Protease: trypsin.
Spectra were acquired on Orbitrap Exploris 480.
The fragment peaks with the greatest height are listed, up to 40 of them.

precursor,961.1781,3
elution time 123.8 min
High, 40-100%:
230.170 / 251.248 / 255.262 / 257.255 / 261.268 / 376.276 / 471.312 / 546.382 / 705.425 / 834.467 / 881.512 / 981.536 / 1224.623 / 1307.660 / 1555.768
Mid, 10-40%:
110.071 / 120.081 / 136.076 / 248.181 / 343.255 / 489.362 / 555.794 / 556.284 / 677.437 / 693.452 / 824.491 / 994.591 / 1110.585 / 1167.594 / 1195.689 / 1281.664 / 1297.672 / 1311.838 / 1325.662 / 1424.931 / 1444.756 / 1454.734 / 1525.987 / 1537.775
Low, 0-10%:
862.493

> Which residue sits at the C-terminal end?
K, that is, lysine.

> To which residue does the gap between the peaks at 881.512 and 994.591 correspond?
Delta = 113.079; match: leucine or isoleucine (L/I) (residue mass 113.084).

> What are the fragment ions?
376.276 y1, 489.362 y2, 546.382 y3, 693.452 y4, 824.491 y5, 881.512 y6, 994.591 y7, 343.255 b1, 471.312 b2, 705.425 b4, 834.467 b5, 981.536 b6, 1110.585 b7, 555.794 b7^2+, 1167.594 b8, 1224.623 b9, 1325.662 b10, 1307.660 b10-18, 1454.734 b11-18, 1555.768 b12-18, 1297.672 a10, 110.071 Imm-H, 120.081 Imm-F, 230.170 tag ion

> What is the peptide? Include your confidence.
1. [TMT6plex]-LQPHEFQ[Deamidated]GGTFTISNLGMFGIK[TMT6plex] | 99%